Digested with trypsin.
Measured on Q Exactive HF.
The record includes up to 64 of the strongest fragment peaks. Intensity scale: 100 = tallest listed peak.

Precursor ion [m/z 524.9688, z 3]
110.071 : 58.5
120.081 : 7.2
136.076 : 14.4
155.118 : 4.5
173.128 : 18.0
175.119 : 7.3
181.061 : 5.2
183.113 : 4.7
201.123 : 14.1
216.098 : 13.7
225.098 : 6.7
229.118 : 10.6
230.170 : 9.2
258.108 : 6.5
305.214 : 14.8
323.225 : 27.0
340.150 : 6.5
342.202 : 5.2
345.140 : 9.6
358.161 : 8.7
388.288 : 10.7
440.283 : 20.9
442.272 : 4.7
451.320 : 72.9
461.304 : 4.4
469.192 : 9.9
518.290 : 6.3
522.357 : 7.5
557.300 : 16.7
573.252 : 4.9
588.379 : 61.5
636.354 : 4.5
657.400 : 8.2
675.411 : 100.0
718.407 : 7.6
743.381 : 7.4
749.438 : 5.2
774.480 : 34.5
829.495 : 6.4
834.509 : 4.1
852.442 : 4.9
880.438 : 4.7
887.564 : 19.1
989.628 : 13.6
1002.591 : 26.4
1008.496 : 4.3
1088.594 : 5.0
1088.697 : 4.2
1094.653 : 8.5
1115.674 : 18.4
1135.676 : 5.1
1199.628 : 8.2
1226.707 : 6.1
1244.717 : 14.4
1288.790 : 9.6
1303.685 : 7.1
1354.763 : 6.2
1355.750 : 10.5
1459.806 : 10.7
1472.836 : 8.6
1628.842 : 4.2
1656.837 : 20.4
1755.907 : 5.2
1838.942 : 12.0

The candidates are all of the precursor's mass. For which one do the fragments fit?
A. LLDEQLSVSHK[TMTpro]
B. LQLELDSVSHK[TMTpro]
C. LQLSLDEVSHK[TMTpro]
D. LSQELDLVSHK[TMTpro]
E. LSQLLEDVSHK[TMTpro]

Choice D (LSQELDLVSHK[TMTpro]). b and y ions matched in the spectrum: 6 for A, 5 for B, 6 for C, 10 for D and 8 for E.

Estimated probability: 99%
Peak identities: y1 (451.320); y2 (588.379); y3 (675.411); y4 (774.480); y5 (887.564); y6 (1002.591); y7 (1115.674); y8 (1244.717); y10 (1459.806); b2 (201.123); y3-18 (657.400); y8-18 (1226.707); y9-18 (1354.763); y9-17 (1355.750); b2-18 (183.113); a2 (173.128); int. SQ (216.098); int. SH (225.098); int. LD (229.118); int. QE (258.108); int. ELD-18 (340.150); int. LDL (342.202); int. SQE (345.140); int. ELD (358.161); Imm-H (110.071); cleaved tag (305.214)